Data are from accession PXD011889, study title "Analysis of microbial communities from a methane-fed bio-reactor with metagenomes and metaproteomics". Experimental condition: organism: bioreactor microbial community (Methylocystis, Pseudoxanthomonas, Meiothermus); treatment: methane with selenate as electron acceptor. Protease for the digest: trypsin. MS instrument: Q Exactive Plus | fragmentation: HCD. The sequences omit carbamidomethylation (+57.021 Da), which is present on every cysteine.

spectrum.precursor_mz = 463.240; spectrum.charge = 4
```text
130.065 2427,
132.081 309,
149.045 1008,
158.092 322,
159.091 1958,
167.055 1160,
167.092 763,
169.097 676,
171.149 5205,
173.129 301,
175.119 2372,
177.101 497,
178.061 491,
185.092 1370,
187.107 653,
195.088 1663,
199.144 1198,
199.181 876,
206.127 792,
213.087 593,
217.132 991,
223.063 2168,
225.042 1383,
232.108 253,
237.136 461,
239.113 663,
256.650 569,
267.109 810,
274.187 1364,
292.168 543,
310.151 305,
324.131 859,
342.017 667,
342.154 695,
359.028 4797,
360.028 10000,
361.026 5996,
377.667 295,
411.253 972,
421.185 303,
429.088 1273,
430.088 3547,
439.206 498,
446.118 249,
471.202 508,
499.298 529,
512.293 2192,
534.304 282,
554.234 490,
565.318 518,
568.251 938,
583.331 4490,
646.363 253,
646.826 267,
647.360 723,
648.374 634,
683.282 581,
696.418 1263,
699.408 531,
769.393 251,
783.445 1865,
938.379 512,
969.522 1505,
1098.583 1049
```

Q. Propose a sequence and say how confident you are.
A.
#1 VVDPFGHEWSIATHVR [99%]

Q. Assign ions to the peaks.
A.
y1-NH3 158.092
W immonium 159.091
a2 171.149
y1 175.119
b2 199.144
y3^2+ 206.127
y4^2+ 256.650
y2 274.187
y5^2+ 292.168
internal-ATH 310.151
internal-GHE 324.131
internal-FGH 342.154
internal-PFGH 439.206
internal-FGHE 471.202
y4 512.293
y5-H2O 565.318
internal-PFGHE 568.251
y5 583.331
y11^2+ 646.826
y6 696.418
y7 783.445
y8 969.522